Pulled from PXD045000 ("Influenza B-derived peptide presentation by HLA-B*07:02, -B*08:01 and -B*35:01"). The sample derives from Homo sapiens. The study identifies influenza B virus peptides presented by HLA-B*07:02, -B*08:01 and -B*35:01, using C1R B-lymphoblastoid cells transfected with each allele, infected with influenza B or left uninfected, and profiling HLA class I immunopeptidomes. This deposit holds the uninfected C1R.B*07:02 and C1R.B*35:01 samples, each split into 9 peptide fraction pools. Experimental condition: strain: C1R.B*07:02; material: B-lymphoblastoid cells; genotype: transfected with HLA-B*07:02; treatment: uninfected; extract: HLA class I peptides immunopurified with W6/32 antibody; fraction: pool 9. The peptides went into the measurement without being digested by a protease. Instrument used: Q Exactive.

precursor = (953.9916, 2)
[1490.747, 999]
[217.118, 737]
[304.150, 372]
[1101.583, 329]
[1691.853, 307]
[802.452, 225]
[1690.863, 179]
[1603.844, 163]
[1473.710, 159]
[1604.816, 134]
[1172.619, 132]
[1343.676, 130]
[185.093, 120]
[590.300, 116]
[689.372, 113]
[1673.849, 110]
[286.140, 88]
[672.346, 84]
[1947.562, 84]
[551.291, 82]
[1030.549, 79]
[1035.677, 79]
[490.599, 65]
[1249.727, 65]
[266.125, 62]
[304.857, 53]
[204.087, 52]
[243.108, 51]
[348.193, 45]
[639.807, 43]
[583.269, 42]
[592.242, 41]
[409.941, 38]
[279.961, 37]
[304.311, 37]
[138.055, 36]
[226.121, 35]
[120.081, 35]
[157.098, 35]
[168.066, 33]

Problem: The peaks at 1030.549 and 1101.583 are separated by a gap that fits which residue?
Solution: For a gap of 71.034, the match is alanine (A), with residue mass 71.037.

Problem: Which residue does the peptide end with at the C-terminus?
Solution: T (threonine).

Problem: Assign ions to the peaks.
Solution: 120.081 = imm. F | 157.098 = internal SP-CO | 185.093 = internal SP | 217.118 = y2 | 243.108 = internal AGN | 266.125 = b3 | 286.140 = y3-H2O | 304.150 = y3 | 348.193 = internal FIS | 551.291 = b11++ | 590.300 = b6 | 672.346 = b14++ | 689.372 = b7 | 802.452 = b8 | 1030.549 = b10 | 1101.583 = b11 | 1172.619 = b12 | 1343.676 = b14 | 1473.710 = b15-NH3 | 1490.747 = b15 | 1603.844 = b16 | 1673.849 = b17-NH3 | 1690.863 = b17 | 1691.853 = b17 isotope

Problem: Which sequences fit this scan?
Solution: {"AGHPNIVINNAAGNFISPT": "firm"}

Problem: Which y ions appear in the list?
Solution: y2 and y3.

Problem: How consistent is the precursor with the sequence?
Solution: The expected m/z is 953.9921, making the error -0.6 ppm.

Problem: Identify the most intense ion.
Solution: The peak at m/z 1490.747 comes from b15, that is, the first 15 residues (AGHPNIVINNAAGNF), charge 1+.

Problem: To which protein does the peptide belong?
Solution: 2,4-dienoyl-CoA reductase [(3E)-enoyl-CoA-producing], mitochondrial (DECR1, Q16698), residues 135 to 153.